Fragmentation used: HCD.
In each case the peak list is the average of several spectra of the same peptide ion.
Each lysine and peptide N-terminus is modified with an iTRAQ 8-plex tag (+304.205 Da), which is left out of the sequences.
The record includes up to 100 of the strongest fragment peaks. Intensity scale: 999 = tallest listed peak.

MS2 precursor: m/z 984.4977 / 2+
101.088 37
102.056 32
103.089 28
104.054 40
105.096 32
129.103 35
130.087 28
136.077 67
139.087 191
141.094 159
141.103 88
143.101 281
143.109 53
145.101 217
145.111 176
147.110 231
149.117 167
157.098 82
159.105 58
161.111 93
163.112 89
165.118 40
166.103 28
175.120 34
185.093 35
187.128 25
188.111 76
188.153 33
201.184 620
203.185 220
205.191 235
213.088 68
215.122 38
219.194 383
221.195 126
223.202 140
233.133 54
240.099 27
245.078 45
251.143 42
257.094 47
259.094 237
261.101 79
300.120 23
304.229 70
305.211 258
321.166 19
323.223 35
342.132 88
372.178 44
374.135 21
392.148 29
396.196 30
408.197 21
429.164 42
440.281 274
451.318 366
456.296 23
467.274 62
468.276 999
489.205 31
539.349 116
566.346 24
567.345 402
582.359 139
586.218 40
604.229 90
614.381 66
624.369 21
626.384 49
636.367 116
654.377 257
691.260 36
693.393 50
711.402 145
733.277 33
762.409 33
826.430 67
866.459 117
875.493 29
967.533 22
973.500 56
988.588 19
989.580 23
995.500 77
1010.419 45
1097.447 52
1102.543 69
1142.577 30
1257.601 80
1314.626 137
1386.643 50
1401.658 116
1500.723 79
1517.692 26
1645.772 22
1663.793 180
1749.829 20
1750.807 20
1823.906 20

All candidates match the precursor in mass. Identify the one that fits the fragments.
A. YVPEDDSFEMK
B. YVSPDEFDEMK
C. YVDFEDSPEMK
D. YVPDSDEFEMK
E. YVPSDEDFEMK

B, sequence YVSPDEFDEMK.

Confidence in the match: 99%
What each peak is: [(102.056, "immonium E"), (104.054, "immonium M"), (136.077, "immonium Y"), (300.120, "internal-SPD"), (305.211, "intact tag"), (342.132, "internal-PDE"), (374.135, "internal-DEF-H2O"), (392.148, "internal-DEF"), (429.164, "internal-SPDE"), (440.281, "a1"), (451.318, "y1"), (468.276, "b1"), (489.205, "internal-PDEF"), (539.349, "a2"), (567.345, "b2"), (582.359, "y2"), (604.229, "internal-PDEFD"), (626.384, "a3"), (636.367, "b3-H2O"), (654.377, "b3"), (693.393, "y3-H2O"), (711.402, "y3"), (733.277, "internal-PDEFDE"), (826.430, "y4"), (866.459, "b5"), (973.500, "y5"), (995.500, "b6"), (1102.543, "y6"), (1142.577, "b7"), (1257.601, "b8"), (1314.626, "y8"), (1386.643, "b9"), (1401.658, "y9"), (1500.723, "y10"), (1517.692, "b10")]